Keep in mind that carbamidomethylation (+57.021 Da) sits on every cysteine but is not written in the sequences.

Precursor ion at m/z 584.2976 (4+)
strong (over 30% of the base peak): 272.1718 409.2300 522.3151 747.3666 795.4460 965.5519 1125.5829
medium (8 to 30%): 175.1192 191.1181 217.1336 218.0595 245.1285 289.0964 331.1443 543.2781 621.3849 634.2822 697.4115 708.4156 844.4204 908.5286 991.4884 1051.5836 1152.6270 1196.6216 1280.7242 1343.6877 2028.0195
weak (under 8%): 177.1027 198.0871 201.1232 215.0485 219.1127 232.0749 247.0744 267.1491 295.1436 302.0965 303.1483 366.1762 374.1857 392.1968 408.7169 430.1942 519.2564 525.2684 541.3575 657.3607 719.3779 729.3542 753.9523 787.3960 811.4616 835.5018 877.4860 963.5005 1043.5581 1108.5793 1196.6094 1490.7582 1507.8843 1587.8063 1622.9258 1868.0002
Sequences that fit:
1. GFKGEDLPFFACGISSVIHPR (confidence 99%)
PTMs: only the fixed ones
Formula: C107H160N28O29S
Calculated monoisotopic mass: 2333.1627 Da
Precursor error: -0.6 ppm
Bonds covered: 16 of 20
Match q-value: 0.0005
Precursor neutral mass: 2333.161 Da
Residues the ladder does not order: G1-E5
Fragment ions: 175.1192 y1, 177.1027 a2, 191.1181 int FA-CO, 201.1232 int IS, 217.1336 int PF-CO, 218.0595 int CG, 219.1127 int FA, 232.0749 int AC, 245.1285 int PF, 267.1491 int FF-CO, 272.1718 y2, 289.0964 int ACG, 295.1436 int FF, 302.0965 int GED, 331.1443 int CGI, 374.1857 b7²⁺, 392.1968 int PFF, 409.2300 y3, 430.1942 int KGED, 519.2564 b5, 522.3151 y4, 621.3849 y5, 634.2822 b6, 708.4156 y6, 729.3542 b7-H2O, 747.3666 b7, 795.4460 y7, 844.4204 b8, 908.5286 y8, 965.5519 y9, 991.4884 b9, 1125.5829 y10, 1196.6216 y11, 1343.6877 y12, 1490.7582 y13, 1587.8063 y14

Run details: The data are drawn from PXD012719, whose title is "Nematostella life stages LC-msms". The sample originates from Nematostella vectensis. Protein digestion was performed with trypsin. Instrument | Q Exactive. The peak lists were processed by MaxQuant, which moves fragments of known charge to their 1+ m/z.